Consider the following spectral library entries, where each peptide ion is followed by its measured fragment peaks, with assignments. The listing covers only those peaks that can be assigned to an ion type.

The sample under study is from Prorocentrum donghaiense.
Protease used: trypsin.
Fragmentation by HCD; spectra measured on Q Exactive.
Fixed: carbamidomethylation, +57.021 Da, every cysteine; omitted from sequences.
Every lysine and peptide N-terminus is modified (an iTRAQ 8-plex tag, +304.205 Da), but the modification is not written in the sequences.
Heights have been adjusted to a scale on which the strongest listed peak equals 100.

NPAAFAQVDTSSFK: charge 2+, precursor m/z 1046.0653
240.133	6	int PAA
305.207	9	intact tag
391.256	12	a1+
419.251	100	b1+
451.313	24	y1+
516.305	7	b2+
559.344	5	a3+
587.342	11	b3+
598.381	6	y2+
658.379	15	b4+
685.410	8	y3+
772.443	6	y4+
805.444	10	b5+
873.490	10	y5+
876.475	9	b6+
988.515	9	y6+
1004.540	6	b7+
1087.577	6	y7+
1103.596	5	b8+
1286.666	6	y9+
1672.877	10	y13+
How sure: 0.99

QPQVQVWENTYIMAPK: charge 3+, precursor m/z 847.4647
136.075	21	immonium Y
159.091	30	immonium W
216.097	12	int NT
226.118	10	int PQ
274.688	6	y2++
305.209	18	intact tag
316.130	7	int WE
325.185	7	int PQV
433.267	100	b1+
451.314	32	y1+
453.241	9	int PQVQ
548.367	77	y2+
552.310	8	int PQVQV
619.404	16	y3+
658.380	10	b3+
750.444	20	y4+
757.446	12	b4+
863.528	11	y5+
885.507	22	b5+
984.572	27	b6+
1170.645	8	b7+
How sure: 0.99

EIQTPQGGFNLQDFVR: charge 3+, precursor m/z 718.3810
101.071	22	immonium Q
175.118	39	y1+
198.123	11	int PQ-CO
226.118	26	int PQ
283.139	11	int PQG
305.209	14	intact tag
421.254	30	y3+
434.251	100	b1+
519.338	9	a2+
536.281	14	y4+
547.335	44	b2+
664.337	22	y5+
675.393	44	b3+
758.431	14	b4-H2O+
776.441	25	b4+
777.429	22	y6+
891.465	16	y7+
1152.576	33	y10+
1377.693	14	y12+
How sure: 0.99